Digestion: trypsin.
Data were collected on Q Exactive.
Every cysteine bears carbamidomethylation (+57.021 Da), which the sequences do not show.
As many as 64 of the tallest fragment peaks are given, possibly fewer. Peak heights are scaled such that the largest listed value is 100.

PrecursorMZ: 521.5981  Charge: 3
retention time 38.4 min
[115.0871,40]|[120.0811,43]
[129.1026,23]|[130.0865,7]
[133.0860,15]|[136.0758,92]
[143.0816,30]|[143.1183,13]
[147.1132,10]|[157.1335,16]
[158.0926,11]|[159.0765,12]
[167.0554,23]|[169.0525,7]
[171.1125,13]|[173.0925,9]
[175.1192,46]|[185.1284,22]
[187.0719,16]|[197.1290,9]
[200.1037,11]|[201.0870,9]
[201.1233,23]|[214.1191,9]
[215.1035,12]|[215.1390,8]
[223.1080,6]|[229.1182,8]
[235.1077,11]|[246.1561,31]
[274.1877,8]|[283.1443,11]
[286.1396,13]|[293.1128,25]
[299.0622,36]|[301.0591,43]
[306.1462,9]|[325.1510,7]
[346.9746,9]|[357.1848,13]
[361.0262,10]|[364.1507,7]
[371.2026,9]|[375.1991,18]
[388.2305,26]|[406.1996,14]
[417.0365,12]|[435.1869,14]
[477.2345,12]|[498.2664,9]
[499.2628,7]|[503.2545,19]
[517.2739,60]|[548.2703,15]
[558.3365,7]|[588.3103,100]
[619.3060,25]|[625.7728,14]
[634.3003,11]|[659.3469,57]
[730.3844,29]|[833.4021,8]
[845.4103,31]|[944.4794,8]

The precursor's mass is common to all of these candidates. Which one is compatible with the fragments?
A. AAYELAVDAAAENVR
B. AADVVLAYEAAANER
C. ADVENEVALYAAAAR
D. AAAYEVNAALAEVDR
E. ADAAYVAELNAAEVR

Choice A, AAYELAVDAAAENVR. Matched b and y ions stand at 15 for A, 2 for B, 5 for C, 3 for D and 4 for E.

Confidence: very high, 99%
Fragment assignments: [(115.0871, "a2+"), (136.0758, "Y immonium"), (143.0816, "b2+"), (143.1183, "AV-CO internal"), (157.1335, "LA-CO internal"), (158.0926, "y1-NH3+"), (159.0765, "DA-CO internal"), (171.1125, "AV internal"), (173.0925, "AE-CO internal"), (175.1192, "y1+"), (185.1284, "LA internal"), (187.0719, "DA internal"), (201.0870, "AE internal"), (214.1191, "NV internal"), (215.1035, "VD internal"), (235.1077, "AY internal"), (274.1877, "y2+"), (286.1396, "AVD internal"), (293.1128, "YE internal"), (306.1462, "b3+"), (357.1848, "y7-NH3++"), (364.1507, "AYE internal"), (371.2026, "y3-NH3+"), (388.2305, "y3+"), (406.1996, "YEL internal"), (435.1869, "b4+"), (477.2345, "AYEL internal"), (499.2628, "y4-H2O+"), (517.2739, "y4+"), (548.2703, "b5+"), (588.3103, "y5+"), (619.3060, "b6+"), (659.3469, "y6+"), (730.3844, "y7+"), (833.4021, "b8+"), (845.4103, "y8+"), (944.4794, "y9+")]